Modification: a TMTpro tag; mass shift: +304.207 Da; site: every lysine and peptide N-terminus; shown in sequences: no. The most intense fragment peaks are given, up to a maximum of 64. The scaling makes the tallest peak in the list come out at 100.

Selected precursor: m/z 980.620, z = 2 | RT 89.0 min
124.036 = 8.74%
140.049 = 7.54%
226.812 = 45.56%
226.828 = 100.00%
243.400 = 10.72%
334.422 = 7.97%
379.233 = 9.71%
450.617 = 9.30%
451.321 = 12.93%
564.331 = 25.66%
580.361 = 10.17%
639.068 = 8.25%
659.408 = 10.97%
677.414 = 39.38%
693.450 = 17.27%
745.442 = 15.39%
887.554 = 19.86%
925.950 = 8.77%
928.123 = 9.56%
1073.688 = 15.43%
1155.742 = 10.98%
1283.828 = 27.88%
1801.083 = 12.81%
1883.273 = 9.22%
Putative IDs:
1. SATLPLPAVILEK	0.99
Mods: only the fixed ones; Matched intensity: 42%; Backbone bonds with an ion: 6 of 12; Order not shown by the fragments: S1-T3, P5-L6, P7-I10
Peak identities:
124.036 = 8.74% [n/a]
140.049 = 7.54% [n/a]
226.812 = 45.56% [n/a]
226.828 = 100.00% [n/a]
243.400 = 10.72% [n/a]
334.422 = 7.97% [n/a]
379.233 = 9.71% [internal PLPA]
450.617 = 9.30% [n/a]
451.321 = 12.93% [y1]
564.331 = 25.66% [b3]
580.361 = 10.17% [y2]
639.068 = 8.25% [n/a]
659.408 = 10.97% [b4-H2O]
677.414 = 39.38% [b4]
693.450 = 17.27% [y3]
745.442 = 15.39% [n/a]
887.554 = 19.86% [b6]
925.950 = 8.77% [n/a]
928.123 = 9.56% [n/a]
1073.688 = 15.43% [y7]
1155.742 = 10.98% [n/a]
1283.828 = 27.88% [y9]
1801.083 = 12.81% [n/a]
1883.273 = 9.22% [n/a]

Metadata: Digestion of the proteins employed trypsin. Instrument for these spectra: Orbitrap Fusion Lumos.